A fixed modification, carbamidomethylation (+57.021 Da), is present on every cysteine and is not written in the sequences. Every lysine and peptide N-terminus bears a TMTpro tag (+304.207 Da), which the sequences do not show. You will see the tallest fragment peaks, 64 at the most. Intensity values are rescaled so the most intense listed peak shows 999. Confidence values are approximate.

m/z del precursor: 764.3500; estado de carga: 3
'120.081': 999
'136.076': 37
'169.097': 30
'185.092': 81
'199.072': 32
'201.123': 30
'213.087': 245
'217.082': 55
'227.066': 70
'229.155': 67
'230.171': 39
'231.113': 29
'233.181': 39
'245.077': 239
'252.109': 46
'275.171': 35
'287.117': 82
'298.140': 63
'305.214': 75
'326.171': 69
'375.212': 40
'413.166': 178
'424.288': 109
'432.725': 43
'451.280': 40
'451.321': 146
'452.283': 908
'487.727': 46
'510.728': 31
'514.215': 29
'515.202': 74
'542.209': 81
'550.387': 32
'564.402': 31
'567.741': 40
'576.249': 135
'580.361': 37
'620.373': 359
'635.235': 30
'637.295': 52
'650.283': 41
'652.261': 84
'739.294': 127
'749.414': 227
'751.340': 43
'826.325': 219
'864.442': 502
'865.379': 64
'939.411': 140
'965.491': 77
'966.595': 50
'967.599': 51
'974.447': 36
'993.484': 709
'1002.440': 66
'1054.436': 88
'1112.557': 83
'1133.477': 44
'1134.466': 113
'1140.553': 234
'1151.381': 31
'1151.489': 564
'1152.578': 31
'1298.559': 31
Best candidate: FPAEDEFPDLSSHNNHM
ID confidence: 0.99
PTMs: only the fixed ones | Calculated monoisotopic mass: 2290.0285 Da | Error: -0.2 ppm | Matched intensity: 86% | Protein's organism: Mus musculus | Observed mass: 2290.028 Da | Termini: one end was not made by the enzyme | Order not fixed by the main ion series: P2-A3, H16-M17
Peak annotations: [(287.117, "y2 +HM"), (515.202, "y4 +NN"), (652.261, "y5 +H"), (739.294, "y6 +S"), (826.325, "y7 +S"), (939.411, "y8 +L"), (1054.436, "y9 +D"), (1151.489, "y10 +P"), (576.249, "y10++"), (1298.559, "y11 +F"), (452.283, "b1 +F"), (620.373, "b3 +PA"), (749.414, "b4 +E"), (864.442, "b5 +D"), (993.484, "b6 +E"), (1140.553, "b7 +F"), (635.235, "y5-NH3"), (1133.477, "y10-H2O"), (1134.466, "y10-NH3"), (567.741, "y10-NH3++"), (424.288, "a1"), (965.491, "a6"), (1112.557, "a7"), (169.097, "PA internal"), (185.092, "PD-CO internal"), (201.123, "LS internal"), (213.087, "PD internal"), (217.082, "ED-CO internal"), (227.066, "ED-H2O internal"), (245.077, "ED internal"), (252.109, "HN internal"), (298.140, "PAE internal"), (326.171, "PDL internal"), (413.166, "PAED internal"), (542.209, "PAEDE internal"), (637.295, "PDLSSH internal"), (120.081, "Imm-F"), (305.214, "tag ion")]

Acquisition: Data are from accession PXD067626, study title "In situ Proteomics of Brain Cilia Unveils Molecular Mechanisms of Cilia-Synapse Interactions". Sampled organism(s): Mus musculus. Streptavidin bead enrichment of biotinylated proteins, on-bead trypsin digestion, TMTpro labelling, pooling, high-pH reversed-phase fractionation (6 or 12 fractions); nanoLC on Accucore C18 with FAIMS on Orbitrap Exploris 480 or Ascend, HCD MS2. Sample details: extract: streptavidin-enriched biotinylated proteins; fraction: fraction 4. The digesting enzyme was trypsin. Peptide fragmentation: HCD.